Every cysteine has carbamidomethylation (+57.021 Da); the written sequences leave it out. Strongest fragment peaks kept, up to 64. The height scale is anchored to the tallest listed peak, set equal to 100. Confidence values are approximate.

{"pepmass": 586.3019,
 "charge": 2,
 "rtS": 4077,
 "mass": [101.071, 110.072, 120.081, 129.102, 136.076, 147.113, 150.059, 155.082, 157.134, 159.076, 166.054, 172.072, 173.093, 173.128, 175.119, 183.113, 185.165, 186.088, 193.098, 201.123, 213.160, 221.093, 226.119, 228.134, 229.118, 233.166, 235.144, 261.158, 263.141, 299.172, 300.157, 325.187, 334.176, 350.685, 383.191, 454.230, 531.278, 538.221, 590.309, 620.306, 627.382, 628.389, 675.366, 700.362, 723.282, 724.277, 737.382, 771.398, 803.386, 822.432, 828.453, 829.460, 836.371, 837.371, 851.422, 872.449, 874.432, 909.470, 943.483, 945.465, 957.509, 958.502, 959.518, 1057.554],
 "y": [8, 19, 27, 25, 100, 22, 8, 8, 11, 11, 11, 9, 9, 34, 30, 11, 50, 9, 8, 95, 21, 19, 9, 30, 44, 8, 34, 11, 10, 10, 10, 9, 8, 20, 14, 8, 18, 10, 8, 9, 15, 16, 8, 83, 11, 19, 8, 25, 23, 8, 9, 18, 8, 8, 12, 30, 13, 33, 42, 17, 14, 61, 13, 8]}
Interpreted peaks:
147.113 → y1 +K
675.366 → y6
822.432 → y7 +F
909.470 → y8 +S
263.141 → b2 +VY
129.102 → y1-H2O
235.144 → a2
101.071 → Imm-Q
120.081 → Imm-F
136.076 → Imm-Y
Candidates, best first:
1. VYSFTGQEIK	90%
Calculated mass: 1170.5921 Da | Bond coverage: 4 of 9 | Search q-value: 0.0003 | Neutral mass: 1170.589 Da | Residues whose order the peaks leave open: V1-Y2, T5-I9

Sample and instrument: The protease here was trypsin. For these spectra the fragmentation method was HCD.